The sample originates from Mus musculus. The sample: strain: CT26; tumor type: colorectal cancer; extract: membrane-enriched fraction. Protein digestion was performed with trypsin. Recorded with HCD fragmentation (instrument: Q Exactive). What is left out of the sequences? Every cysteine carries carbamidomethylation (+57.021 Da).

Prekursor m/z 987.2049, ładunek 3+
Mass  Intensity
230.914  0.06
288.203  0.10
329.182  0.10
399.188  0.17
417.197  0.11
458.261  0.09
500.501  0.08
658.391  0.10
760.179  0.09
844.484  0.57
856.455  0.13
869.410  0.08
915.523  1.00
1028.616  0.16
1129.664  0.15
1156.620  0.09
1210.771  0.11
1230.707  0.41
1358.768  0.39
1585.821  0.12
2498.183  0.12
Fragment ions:
288.203	y2 +LR
658.391	y5 +QEL
844.484	y7 +SV
915.523	y8 +A
458.261	y8^2+
1028.616	y9 +L
1129.664	y10 +T
1230.707	y11 +T
1358.768	y12 +Q
417.197	b4
399.188	b4-H2O
856.455	b9-H2O
329.182	int QTV
Best match: SLSELSGTVAQTVTQVQTTLASVQELLR
Estimated probability: 0.90
Formula: C126H219N35O46
Theoretical neutral mass: 2958.5873 Da
Matched intensity: 82%
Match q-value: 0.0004
Source protein: Peroxisomal membrane protein PEX14 (Pex14, Q9R0A0)
Precursor neutral mass: 2958.593 Da
Order taken from the database: S1-E4, L5-V16, S22-V23, Q24-L26, L27-R28